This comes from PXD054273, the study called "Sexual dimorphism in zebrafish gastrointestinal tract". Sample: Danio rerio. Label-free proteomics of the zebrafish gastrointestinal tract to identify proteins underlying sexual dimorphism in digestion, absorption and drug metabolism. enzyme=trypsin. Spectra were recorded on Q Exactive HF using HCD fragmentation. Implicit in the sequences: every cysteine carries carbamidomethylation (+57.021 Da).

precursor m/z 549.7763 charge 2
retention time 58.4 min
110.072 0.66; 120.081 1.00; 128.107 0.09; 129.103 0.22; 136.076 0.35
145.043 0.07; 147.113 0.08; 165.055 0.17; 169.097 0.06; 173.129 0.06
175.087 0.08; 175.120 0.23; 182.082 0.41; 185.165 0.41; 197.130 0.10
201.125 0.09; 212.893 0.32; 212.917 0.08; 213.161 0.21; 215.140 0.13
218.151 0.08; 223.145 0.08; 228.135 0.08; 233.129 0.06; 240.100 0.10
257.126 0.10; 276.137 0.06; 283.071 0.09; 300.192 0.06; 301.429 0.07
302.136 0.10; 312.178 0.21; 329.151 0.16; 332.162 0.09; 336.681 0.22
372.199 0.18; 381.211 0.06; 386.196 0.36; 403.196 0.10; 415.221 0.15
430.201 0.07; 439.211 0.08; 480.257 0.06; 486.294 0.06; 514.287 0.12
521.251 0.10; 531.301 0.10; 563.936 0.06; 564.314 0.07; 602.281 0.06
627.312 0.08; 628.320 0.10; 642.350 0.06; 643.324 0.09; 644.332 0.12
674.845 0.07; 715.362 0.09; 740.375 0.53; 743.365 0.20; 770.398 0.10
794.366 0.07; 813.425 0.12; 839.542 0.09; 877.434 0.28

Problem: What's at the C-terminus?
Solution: Residue: tyrosine (Y).

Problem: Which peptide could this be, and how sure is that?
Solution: IVSDVQQFY, secure

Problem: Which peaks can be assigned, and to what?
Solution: 120.08 imm F, 182.08 y1, 185.17 a2, 136.08 imm Y, 213.16 b2, 329.15 y2, 415.22 b4, 514.29 b5, 770.40 b7, 302.14 int VSD, 642.35 b6, 300.19 b3, 486.29 a5

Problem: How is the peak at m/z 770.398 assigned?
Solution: The peak at m/z 770.398 is assigned to b7, which represents the first 7 residues (IVSDVQQ), charge 1+.

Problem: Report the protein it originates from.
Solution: Tetraspanin (cd9b, Q7ZUH9), residues 115 to 123.